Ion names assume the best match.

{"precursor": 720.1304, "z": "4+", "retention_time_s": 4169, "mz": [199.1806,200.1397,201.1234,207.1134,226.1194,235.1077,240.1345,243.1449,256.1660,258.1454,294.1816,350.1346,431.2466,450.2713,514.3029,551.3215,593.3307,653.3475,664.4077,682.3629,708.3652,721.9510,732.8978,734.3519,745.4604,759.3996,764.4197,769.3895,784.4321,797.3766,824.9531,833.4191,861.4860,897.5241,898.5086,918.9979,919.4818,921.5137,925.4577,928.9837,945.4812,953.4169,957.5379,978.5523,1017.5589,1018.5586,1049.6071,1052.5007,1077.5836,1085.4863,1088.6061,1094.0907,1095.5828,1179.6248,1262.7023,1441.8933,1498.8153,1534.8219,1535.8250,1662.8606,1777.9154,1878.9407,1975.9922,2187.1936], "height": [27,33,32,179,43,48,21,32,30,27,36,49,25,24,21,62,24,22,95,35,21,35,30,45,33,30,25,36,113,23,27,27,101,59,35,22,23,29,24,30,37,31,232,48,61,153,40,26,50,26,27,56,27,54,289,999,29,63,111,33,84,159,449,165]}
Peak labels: y2 +FK at 294.1816 | y4 +GV at 450.2713 | y5 +T at 551.3215 | y6 +L at 664.4077 | y10 at 978.5523 | y11 +A at 1049.6071 | y14 +GGV at 1262.7023 | y23 at 2187.1936 | y23^2 at 1094.0907 | b2 +SF at 235.1077 | b3 +D at 350.1346 | a2 at 207.1134 | internal PGA at 226.1194 | internal GSI-H2O at 240.1345 | internal KGG at 243.1449 | internal GSI at 258.1454
Plausible peptides:
1) SFDVNKPGADVDELKGGVAGGSILTGVFK [90%]
PTMs: none
Precursor error: +0.2 ppm
Bonds covered: 10 of 28
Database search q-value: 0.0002
Source protein: Eukaryotic translation initiation factor 2 subunit gamma (GCD11, Q5AGF6)
Taxon: Candida albicans
Neutral mass: 2876.492 Da
Order not shown by the fragments: S1-F2, V4-K6, P7-K15, G16-V18, G20-I23, G26-V27, F28-K29

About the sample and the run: Sample species: Candida albicans. Sample conditions: strain: T0; genotype: wild type; material: cells; medium: YPD; time: exponential phase (OD 1.0-1.5). The proteins underwent trypsin digestion. The peptides were measured on Q Exactive.